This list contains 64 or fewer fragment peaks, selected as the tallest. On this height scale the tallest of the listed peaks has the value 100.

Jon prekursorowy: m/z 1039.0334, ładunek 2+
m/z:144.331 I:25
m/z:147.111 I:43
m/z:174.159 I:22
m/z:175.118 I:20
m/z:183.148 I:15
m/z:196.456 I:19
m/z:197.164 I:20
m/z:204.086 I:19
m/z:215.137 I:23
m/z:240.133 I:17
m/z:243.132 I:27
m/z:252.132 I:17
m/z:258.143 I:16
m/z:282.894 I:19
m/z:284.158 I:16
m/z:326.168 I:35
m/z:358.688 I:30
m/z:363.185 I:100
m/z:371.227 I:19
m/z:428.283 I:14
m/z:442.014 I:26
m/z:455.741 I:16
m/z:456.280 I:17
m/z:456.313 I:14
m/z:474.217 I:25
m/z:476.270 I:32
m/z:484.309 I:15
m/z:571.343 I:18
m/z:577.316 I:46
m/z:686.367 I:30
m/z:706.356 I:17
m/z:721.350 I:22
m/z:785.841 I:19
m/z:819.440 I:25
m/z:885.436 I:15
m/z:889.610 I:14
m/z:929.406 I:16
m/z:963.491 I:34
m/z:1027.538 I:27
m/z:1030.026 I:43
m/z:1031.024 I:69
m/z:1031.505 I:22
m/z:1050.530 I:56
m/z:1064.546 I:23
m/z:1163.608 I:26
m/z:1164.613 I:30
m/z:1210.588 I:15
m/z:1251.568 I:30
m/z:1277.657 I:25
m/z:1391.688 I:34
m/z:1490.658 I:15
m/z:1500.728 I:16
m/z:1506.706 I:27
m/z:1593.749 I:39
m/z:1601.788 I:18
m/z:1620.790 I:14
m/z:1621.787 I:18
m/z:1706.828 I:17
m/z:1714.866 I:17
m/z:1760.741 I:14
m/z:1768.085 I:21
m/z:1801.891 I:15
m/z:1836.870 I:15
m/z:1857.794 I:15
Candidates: {"KLELSDNNLSGSLETLSEK": "near certain"}
Modifications: none; Precursor error: -3.1 ppm; Share of listed intensity explained: 54%; Backbone bonds with an ion: 15 of 18; Source protein: Acidic leucine-rich nuclear phosphoprotein 32 family member (ANP32E, A0A671UMS9); Protein positions: 68-86; Precursor neutral mass: 2076.052 Da; Order not fixed by the main ion series: K1-E3, G11-S12
Peaks accounted for: 363.185: y3, 1050.530: y10, 577.316: y5, 1030.026: prec-H2O++, 147.111: y1, 1593.749: y15, 963.491: y9, 1391.688: y13, 476.270: y4, 1164.613: y11 isotope, 686.367: b6, 1506.706: y14, 1027.538: b9, 243.132: internal LE, 1163.608: y11, 1277.657: y12, 819.440: y7, 215.137: internal TL, 371.227: b3, 571.343: b5, 1601.788: b15, 1714.866: b16, 706.356: y6, 1706.828: y16, 258.143: y2-H2O, 1500.728: b14, 484.309: b4, 1801.891: b17, 456.313: a4

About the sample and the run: The sample was taken from Sparus aurata. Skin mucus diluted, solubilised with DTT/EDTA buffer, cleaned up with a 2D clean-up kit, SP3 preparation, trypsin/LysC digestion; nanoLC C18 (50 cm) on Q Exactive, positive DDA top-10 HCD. Cleavage enzyme: trypsin. Run on Q Exactive.